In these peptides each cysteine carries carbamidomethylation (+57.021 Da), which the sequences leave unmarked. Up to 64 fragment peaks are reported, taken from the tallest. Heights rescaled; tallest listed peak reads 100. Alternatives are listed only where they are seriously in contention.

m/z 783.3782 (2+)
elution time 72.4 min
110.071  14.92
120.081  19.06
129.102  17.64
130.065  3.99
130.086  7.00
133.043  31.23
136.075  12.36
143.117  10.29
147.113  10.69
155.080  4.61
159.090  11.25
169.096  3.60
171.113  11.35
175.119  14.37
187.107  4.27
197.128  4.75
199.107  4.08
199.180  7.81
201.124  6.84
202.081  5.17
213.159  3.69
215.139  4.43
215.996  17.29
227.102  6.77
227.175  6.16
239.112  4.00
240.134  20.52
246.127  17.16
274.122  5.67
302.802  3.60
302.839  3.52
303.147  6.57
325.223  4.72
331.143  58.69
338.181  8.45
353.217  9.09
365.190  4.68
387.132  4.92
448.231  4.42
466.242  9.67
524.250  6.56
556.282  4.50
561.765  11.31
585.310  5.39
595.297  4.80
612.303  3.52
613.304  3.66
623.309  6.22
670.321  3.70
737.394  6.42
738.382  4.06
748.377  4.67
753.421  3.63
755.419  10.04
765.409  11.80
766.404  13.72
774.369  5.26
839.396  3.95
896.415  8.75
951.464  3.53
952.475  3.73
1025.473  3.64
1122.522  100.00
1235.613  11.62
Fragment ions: y1 at 175.119, y2 at 338.181, y4 at 524.250, y5 at 623.309, y7 at 896.415, y8 at 1025.473, y9 at 1122.522, y9++ at 561.765, y10 at 1235.613, b2 at 171.113, b3 at 331.143, b6 at 670.321, a2 at 143.117, a3 at 303.147, p-H2O++ at 774.369, PE-CO internal at 199.107, IV internal at 213.159, PE internal at 227.102, IC-CO internal at 246.127, IC internal at 274.122, PEC internal at 387.132, C(cam) immonium at 133.043, Y immonium at 136.075
Match: GICIPECIVGEYR (prob. 99%)
Calculated mass: 1564.7378 Da | Precursor error: +2.6 ppm | Backbone bonds with an ion: 9 of 12 | Order taken from the database: G1-I2, C7-I8, G10-E11

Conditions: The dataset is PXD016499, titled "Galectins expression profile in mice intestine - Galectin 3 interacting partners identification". The origin of the sample is Mus musculus. Sample details: strain: C57BL/6; material: jejunum enterocytes. The proteins underwent trypsin digestion. Peptides were fragmented with HCD.